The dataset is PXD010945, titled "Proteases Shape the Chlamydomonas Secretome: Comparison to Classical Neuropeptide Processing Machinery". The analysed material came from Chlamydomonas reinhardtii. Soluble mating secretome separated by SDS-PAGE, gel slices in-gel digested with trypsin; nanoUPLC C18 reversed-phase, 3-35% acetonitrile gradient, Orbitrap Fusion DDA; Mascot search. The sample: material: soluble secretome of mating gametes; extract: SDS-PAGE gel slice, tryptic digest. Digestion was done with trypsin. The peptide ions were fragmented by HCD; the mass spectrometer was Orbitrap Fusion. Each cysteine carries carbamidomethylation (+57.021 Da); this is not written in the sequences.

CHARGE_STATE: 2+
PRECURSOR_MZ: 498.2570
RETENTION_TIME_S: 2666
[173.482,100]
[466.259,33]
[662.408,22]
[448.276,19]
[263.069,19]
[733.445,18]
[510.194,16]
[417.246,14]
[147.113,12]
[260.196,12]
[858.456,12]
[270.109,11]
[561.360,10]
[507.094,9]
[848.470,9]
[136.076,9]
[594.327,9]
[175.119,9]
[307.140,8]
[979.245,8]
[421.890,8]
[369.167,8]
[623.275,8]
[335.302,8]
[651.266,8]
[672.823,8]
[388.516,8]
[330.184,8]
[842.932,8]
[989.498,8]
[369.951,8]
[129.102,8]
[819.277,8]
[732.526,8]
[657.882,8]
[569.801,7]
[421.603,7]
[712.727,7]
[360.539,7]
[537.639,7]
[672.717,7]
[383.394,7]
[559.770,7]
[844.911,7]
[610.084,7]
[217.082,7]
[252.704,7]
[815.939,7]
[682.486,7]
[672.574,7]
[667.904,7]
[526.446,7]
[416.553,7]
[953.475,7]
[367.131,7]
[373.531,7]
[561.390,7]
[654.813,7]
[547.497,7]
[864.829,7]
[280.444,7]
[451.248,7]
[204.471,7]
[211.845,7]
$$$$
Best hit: M[Oxidation]DATLSTLK
Confidence: almost certain
Modifications: oxidation on M1 | Mass error: -1.1 ppm | Matched intensity: 25% | Cleavages seen: 7 of 8 | Protein: Dynein axonemal light chain 1 (LC1, Q9XHH2) | Protein's organism: Chlamydomonas reinhardtii | Neutral mass: 994.499 Da
Fragment matches: [(129.102, "y1-H2O"), (147.113, "y1"), (260.196, "y2"), (263.069, "b2"), (270.109, "b3-CH4SO"), (448.276, "y4"), (466.259, "prec-CH4SO 2+"), (561.360, "y5"), (662.408, "y6"), (733.445, "y7"), (848.470, "y8")]